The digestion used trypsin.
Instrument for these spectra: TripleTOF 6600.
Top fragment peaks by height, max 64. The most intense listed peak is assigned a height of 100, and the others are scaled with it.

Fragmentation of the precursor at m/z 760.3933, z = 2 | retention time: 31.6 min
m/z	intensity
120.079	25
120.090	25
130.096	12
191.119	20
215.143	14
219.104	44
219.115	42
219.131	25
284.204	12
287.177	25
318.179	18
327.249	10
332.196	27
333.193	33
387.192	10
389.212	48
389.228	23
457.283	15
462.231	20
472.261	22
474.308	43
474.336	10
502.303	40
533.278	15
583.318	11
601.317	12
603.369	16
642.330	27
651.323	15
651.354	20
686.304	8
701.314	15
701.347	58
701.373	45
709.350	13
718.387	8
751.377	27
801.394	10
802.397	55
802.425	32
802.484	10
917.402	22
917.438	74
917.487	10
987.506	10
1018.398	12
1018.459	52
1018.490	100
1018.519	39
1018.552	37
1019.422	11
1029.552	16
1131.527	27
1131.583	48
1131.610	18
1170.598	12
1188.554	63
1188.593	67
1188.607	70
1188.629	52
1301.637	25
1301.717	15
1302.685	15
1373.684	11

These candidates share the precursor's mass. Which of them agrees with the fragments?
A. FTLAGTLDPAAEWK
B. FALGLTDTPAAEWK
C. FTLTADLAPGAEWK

B; FALGLTDTPAAEWK.

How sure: 0.99
Peak annotations:
120.079: F immonium
191.119: a2
219.115: b2
332.196: b3
333.193: y2
389.212: b4
462.231: y3
474.308: a5
502.303: b5
533.278: y4
642.330: y12-18(2+)
701.373: y6
718.387: b7
751.377: parent-18(2+)
802.397: y7
917.438: y8
987.506: b10
1018.490: y9
1131.583: y10
1170.598: y11-18
1188.593: y11
1373.684: b13